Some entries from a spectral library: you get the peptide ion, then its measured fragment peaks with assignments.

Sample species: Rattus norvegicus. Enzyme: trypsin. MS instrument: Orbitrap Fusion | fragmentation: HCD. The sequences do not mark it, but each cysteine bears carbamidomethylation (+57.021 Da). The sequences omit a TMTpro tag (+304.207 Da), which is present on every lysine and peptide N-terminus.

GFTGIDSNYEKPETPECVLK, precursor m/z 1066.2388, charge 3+
(136.076, 9) <imm Y>,
(138.055, 9),
(173.150, 9),
(173.501, 38),
(175.119, 7),
(179.170, 7),
(199.108, 6),
(212.103, 8),
(230.077, 7),
(230.170, 69),
(232.177, 10),
(233.180, 28),
(305.215, 64) <intact tag>,
(348.257, 12),
(351.688, 7),
(362.236, 24) <b1>,
(376.288, 11),
(387.134, 8) <int(PEC)>,
(388.288, 33),
(390.303, 14),
(391.857, 7),
(392.247, 36),
(404.284, 18),
(414.223, 6),
(418.299, 29),
(420.242, 8),
(451.320, 100) <y1>,
(481.310, 11) <a2>,
(486.202, 10) <int(PECV)>,
(503.352, 9),
(505.331, 22),
(508.341, 11),
(509.306, 13) <b2>,
(517.367, 10),
(538.352, 8),
(548.372, 7),
(564.405, 46) <y2>,
(569.743, 8),
(610.353, 18) <b3>,
(619.374, 20),
(621.424, 7),
(639.400, 14),
(663.473, 11) <y3>,
(667.373, 18) <b4>,
(675.399, 9),
(693.430, 8),
(719.884, 6),
(720.421, 28),
(721.425, 36),
(748.961, 6),
(758.301, 8),
(767.376, 7),
(768.442, 9),
(780.457, 19) <b5>,
(788.482, 7),
(790.480, 10),
(816.497, 16),
(823.503, 15) <y4>,
(832.385, 7),
(833.507, 12),
(834.508, 57),
(837.502, 8),
(885.506, 9),
(891.530, 7),
(895.486, 29) <b6>,
(897.491, 14),
(901.008, 9),
(901.572, 11),
(905.026, 13) <y10^2+>,
(910.988, 42) <b11^2+>,
(917.548, 11),
(926.490, 6),
(935.557, 32),
(958.957, 8),
(973.460, 11),
(974.460, 16),
(977.973, 7),
(986.968, 8),
(995.976, 19),
(1002.611, 7),
(1018.487, 8),
(1024.036, 11) <b13^2+>,
(1041.516, 7),
(1048.641, 23),
(1049.601, 44) <y6>,
(1054.042, 10),
(1075.064, 7),
(1084.575, 6),
(1090.679, 17),
(1096.560, 21) <b8>,
(1138.484, 7),
(1150.647, 16) <y7>,
(1259.619, 11) <b9>,
(1281.137, 6),
(1376.742, 35) <y9>,
(1388.667, 16) <b10>,
(1474.398, 7),
(1520.292, 11),
(1659.852, 6),
(1943.144, 7)
Probability: 99%

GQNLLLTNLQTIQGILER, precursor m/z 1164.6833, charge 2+
(122.046, 5),
(122.499, 3),
(142.068, 3),
(158.093, 5) <y1-NH3>,
(167.942, 4),
(173.497, 35),
(173.502, 30),
(174.010, 4),
(175.119, 49) <y1>,
(182.433, 5),
(226.425, 4),
(230.113, 5) <int(QT)>,
(230.170, 32),
(232.177, 16),
(242.150, 5) <int(LQ)>,
(243.134, 7) <int(LE)>,
(262.393, 5),
(266.699, 5),
(269.933, 5),
(278.898, 5),
(299.171, 10) <int(IQG)>,
(305.215, 23) <intact tag>,
(318.652, 5),
(343.196, 6) <int(LQT)>,
(360.239, 5),
(362.236, 37) <b1>,
(367.668, 5),
(373.142, 7),
(400.219, 13) <y3-NH3>,
(415.757, 8),
(417.246, 18) <y3>,
(451.319, 9),
(461.579, 5),
(462.299, 13) <a2>,
(490.295, 39) <b2>,
(505.178, 5),
(506.855, 5),
(507.321, 7),
(527.430, 5),
(530.329, 7) <y4>,
(570.840, 6),
(576.343, 13) <a3>,
(579.861, 6),
(587.310, 5) <b3-NH3>,
(587.351, 28) <y5>,
(604.337, 87) <b3>,
(636.887, 17),
(689.427, 37) <a4>,
(700.681, 5),
(715.410, 17) <y6>,
(717.421, 100) <b4>,
(744.088, 6),
(802.511, 15) <a5>,
(813.480, 7) <b5-NH3>,
(828.493, 11) <y7>,
(829.497, 12),
(830.505, 77) <b5>,
(911.217, 6),
(929.541, 17) <y8>,
(930.542, 18) <y8 M+1>,
(943.589, 30) <b6>,
(963.531, 5),
(1008.326, 6),
(1008.385, 6),
(1044.636, 15) <b7>,
(1057.601, 13) <y9>,
(1156.669, 37),
(1158.680, 9) <b8>,
(1170.684, 18) <y10>,
(1272.766, 11),
(1284.727, 15) <y11>,
(1285.729, 21) <y11 M+1>,
(1385.773, 21) <y12>,
(1386.775, 45),
(1498.858, 31) <y13>,
(1499.861, 48) <y13 M+1>,
(1612.945, 36),
(1840.079, 9)
Probability: 99%